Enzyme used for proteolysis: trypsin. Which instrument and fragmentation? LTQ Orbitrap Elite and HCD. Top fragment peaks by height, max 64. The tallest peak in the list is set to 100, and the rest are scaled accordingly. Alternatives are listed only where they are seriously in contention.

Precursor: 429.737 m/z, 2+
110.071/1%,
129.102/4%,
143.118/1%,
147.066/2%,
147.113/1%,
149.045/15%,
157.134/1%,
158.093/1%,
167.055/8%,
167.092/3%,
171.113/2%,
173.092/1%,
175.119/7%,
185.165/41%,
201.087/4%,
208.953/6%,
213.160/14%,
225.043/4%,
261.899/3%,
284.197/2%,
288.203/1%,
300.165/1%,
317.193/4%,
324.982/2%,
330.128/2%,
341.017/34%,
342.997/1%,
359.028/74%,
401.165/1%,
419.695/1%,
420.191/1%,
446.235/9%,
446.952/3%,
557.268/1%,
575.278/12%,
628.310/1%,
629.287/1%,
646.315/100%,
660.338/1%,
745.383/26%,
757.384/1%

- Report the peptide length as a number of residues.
  Length: 8 residues.

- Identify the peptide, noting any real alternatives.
  * LGLEEAAR (confident, 99%)

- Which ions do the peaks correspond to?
  143.118 is a2, 158.093 is y1-NH3, 171.113 is b2, 175.119 is y1, 284.197 is b3, 300.165 is y3-NH3, 317.193 is y3, 446.235 is y4, 557.268 is y5-H2O, 575.278 is y5, 745.383 is y7

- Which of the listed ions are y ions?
  y1, y3, y4, y5 and y7.

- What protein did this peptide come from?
  Phospholipid phosphatase-related protein type 4 (PLPPR4, Q7Z2D5), residues 21 to 28.